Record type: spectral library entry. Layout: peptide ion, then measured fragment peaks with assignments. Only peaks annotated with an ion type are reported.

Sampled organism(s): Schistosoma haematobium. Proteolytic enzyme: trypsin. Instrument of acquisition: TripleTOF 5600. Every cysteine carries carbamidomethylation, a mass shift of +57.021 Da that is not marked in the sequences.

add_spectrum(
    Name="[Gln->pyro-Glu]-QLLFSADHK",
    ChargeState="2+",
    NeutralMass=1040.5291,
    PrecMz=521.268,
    m_z=[84.081,86.096,110.072,120.079,130.086,147.112,197.127,217.096,225.119,235.108,266.161,284.172,310.209,338.209,381.184,399.202,411.162,452.227,470.233,512.268,539.258,557.268,572.303,686.324,704.333,817.420,1041.534],
    int=[4,39,15,35,5,9,8,4,5,7,19,39,7,20,5,6,11,7,21,5,16,79,3,13,49,12,100],
    label=["immonium K-17","immonium L/I","immonium H","immonium F","y1-17","y1","a2","int(FS-18)","b2","int(FS)","y2-18","y2","a3","b3","y3-18","y3","int(SADH)","y4-18","y4","precursor-18^2","y5-18","y5","b5","y6-18","y6","y7","precursor"]
)
ID confidence: 0.99

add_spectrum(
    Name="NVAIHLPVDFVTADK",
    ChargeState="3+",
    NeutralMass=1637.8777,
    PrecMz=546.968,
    m_z=[86.097,87.055,88.040,110.072,120.081,147.111,186.123,214.119,219.149,223.155,235.107,247.146,251.151,262.141,263.103,285.157,312.157,322.187,333.179,362.176,364.235,434.226,435.273,459.225,518.273,533.294,535.300,558.297,631.360,648.386,680.363,795.393,894.463,959.534,991.510,1104.597,1106.604,1241.657,1354.751,1425.776,1638.893],
    int=[8,6,6,23,18,8,98,33,6,19,11,5,39,24,10,14,22,90,22,6,12,90,38,17,7,32,16,6,6,17,32,47,8,8,10,23,7,19,9,100,19],
    label=["immonium L/I","a1","immonium D","immonium H","immonium F","y1","a2","b2","int(FV-28)","int(IH-28)","int(DF-28)","int(FV)","int(IH)","y2","int(DF)","b3","int(PVD)","int(AIH)","y3","int(VDF)","int(IHL)","y4","int(AIHL)","int(PVDF)","b5-17","y5","b5","int(PVDFV)","b6-17","b6","y6","y7","y8","b9","y9","y10","b10","y11","y12","y13","precursor"]
)
ID confidence: 0.99

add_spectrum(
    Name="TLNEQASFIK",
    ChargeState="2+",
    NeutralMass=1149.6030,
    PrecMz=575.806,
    m_z=[84.044,86.096,101.071,120.079,129.104,130.087,147.114,187.143,207.113,215.138,235.107,260.197,288.133,306.144,407.263,460.230,476.289,494.305,565.341,676.375,693.388,804.423,822.436,919.469,936.481],
    int=[4,10,8,8,6,7,11,100,4,25,6,8,8,5,9,4,3,10,23,9,26,6,23,6,69],
    label=["immonium E-18","immonium L/I","immonium Q","immonium F","y1-18","y1-17","y1","a2","int(SF-28)","b2","int(SF)","y2","int(ASF-18)","int(ASF)","y3","y8-17^2","y4-18","y4","y5","y6-17","y6","y7-18","y7","y8-17","y8"]
)
ID confidence: 0.99